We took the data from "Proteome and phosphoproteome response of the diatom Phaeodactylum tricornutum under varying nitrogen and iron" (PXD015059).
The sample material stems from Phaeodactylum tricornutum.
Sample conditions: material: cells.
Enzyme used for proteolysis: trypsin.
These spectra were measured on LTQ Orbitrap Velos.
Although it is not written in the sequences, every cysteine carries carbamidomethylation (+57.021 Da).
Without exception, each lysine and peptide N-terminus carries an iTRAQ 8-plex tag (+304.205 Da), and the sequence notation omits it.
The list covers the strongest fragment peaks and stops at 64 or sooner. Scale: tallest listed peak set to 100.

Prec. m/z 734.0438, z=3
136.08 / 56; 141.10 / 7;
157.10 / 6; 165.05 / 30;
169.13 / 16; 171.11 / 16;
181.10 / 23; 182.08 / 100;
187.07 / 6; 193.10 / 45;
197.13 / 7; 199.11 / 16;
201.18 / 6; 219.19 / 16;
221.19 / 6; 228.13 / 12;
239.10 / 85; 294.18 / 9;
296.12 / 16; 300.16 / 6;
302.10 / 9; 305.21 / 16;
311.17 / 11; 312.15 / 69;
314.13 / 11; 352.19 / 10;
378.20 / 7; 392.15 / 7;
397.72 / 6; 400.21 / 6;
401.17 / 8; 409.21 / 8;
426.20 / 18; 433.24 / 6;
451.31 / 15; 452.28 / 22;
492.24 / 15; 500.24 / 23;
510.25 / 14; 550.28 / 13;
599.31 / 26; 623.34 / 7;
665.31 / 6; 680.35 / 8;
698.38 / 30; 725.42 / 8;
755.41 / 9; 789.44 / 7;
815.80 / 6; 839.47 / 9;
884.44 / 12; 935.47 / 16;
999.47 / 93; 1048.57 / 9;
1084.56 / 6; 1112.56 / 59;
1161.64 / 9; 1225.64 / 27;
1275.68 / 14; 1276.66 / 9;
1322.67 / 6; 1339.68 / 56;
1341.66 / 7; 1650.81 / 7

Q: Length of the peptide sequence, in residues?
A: Number of residues: 17.

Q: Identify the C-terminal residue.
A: Residue: tyrosine (Y).

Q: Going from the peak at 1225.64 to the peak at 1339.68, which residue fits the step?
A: The gap equals 114.04 and corresponds to asparagine (N), which has a residue mass of 114.04.

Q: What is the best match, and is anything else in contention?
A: {"FM[+15.9949]VGEDLLNPVDPTLGY": "firm, 99%"}

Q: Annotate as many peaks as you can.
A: y(1)+ at 182.08; b(6)+ at 999.47; y(2)+ at 239.10; PVD internal at 312.15; b(7)+ at 1112.56; b(9)+ at 1339.68; immonium Y at 136.08; b(3)+ at 698.38; b(8)+ at 1225.64; b(2)+ at 599.31; PT-H2O internal at 181.10; b(1)+ at 452.28; NPVD internal at 426.20; PV-CO internal at 169.13; b(6)-CH4SO+ at 935.47; DPT-H2O internal at 296.12; PT internal at 199.11; LG internal at 171.11; whole tag at 305.21; b(9)-CH4SO+ at 1275.68; PVDPT internal at 510.25; y(5)+ at 550.28; LN internal at 228.13; b(5)+ at 884.44; NPV internal at 311.17; DPT internal at 314.13; y(3)+ at 352.19; GED internal at 302.10; b(8)-CH4SO+ at 1161.64; b(4)+ at 755.41; VGED internal at 401.17; PVDP internal at 409.21; PV internal at 197.13; PVDPTL internal at 623.34; b(12)+ at 1650.81; VG internal at 157.10; y(6)+ at 665.31; a(7)+ at 1084.56; b(9)-NH3+ at 1322.67; GE internal at 187.07

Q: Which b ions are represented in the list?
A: b1, b2, b3, b4, b5, b6, b7, b8, b9 and b12.

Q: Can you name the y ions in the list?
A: y1, y2, y3, y5 and y6.